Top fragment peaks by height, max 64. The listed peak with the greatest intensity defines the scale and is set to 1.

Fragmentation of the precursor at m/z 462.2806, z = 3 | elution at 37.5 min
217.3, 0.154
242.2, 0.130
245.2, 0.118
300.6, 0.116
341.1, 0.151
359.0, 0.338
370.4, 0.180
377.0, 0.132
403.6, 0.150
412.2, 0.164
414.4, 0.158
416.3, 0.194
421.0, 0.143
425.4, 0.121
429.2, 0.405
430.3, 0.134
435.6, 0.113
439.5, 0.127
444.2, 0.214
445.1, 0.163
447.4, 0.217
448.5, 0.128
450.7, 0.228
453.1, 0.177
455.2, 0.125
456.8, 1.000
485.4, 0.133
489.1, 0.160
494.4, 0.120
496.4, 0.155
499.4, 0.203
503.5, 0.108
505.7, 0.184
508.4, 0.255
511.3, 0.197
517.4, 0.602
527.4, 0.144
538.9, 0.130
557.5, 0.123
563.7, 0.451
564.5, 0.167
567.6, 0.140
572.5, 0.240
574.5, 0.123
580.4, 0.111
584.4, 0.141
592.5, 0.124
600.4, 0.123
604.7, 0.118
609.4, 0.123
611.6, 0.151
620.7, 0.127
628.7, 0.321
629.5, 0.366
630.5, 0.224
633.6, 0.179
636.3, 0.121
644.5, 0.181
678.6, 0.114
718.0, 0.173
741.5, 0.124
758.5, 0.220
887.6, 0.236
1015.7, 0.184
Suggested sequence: KLQKEQLTQLR
Est. probability: 0.95
PTMs: none; Molecular formula: C60H109N19O18; Intensity explained: 23%; Protein match: ATPase inhibitor, mitochondrial (ATP5IF1, A0A6J0V3U2); Residues: 61-71; Organism: Pogona vitticeps; Stretches of unproven order: Q6-L7, Q9-R11
Assigned peaks:
242.2  b2
370.4  b3
416.3  y3
485.4  b8^2
499.4  y4-H2O or y8-H2O^2
508.4  y8^2
517.4  y4
572.5  y9^2
628.7  y10^2
758.5  y6
887.6  y7
1015.7  y8

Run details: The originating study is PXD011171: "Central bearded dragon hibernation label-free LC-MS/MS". Biological source: Pogona vitticeps. Cleavage enzyme: trypsin. Instrument = Orbitrap Fusion Lumos. Low-resolution MS/MS; allow 0.5 m/z on fragment masses.